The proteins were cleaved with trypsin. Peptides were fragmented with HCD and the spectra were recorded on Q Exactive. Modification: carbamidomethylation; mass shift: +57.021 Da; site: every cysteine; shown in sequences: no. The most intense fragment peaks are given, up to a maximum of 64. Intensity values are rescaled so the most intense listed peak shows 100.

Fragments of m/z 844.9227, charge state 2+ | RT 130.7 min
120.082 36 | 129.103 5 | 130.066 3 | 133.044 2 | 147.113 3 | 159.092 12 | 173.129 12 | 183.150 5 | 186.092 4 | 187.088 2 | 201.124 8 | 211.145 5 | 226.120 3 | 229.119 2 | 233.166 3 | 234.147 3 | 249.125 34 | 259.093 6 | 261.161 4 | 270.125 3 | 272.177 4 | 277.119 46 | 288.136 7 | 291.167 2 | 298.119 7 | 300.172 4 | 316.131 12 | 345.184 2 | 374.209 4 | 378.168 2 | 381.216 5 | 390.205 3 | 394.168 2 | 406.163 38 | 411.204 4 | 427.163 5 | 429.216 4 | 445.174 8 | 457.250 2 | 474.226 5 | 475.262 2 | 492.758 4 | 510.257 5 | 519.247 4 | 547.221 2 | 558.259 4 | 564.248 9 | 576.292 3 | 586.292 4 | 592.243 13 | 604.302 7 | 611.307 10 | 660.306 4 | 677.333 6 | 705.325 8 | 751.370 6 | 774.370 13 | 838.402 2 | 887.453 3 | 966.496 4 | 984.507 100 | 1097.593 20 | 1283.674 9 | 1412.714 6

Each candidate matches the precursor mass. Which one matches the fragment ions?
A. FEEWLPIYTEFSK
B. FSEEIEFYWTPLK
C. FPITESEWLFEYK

A fits best. Matching the b and y ions to the spectrum gives 16 for A, 1 for B and 2 for C.

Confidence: 99%
Identified fragments: 120.082 is imm. F; 129.103 is y1-H2O; 147.113 is y1; 159.092 is imm. W; 183.150 is internal LP-CO; 211.145 is internal LP; 234.147 is y2; 249.125 is a2; 259.093 is internal EE; 272.177 is internal WL-CO; 277.119 is b2; 288.136 is internal EW-CO; 298.119 is internal EW-H2O; 300.172 is internal WL; 316.131 is internal EW; 374.209 is internal PIY; 378.168 is a3; 381.216 is y3; 406.163 is b3; 411.204 is internal EWL-H2O; 427.163 is internal EEW-H2O; 429.216 is internal EWL; 445.174 is internal EEW; 492.758 is y8++; 510.257 is y4; 558.259 is internal EEWL; 564.248 is a4; 592.243 is b4; 604.302 is internal PIYTE; 611.307 is y5; 677.333 is a5; 705.325 is b5; 751.370 is internal PIYTEF; 774.370 is y6; 887.453 is y7; 966.496 is y8-H2O; 984.507 is y8; 1097.593 is y9; 1283.674 is y10; 1412.714 is y11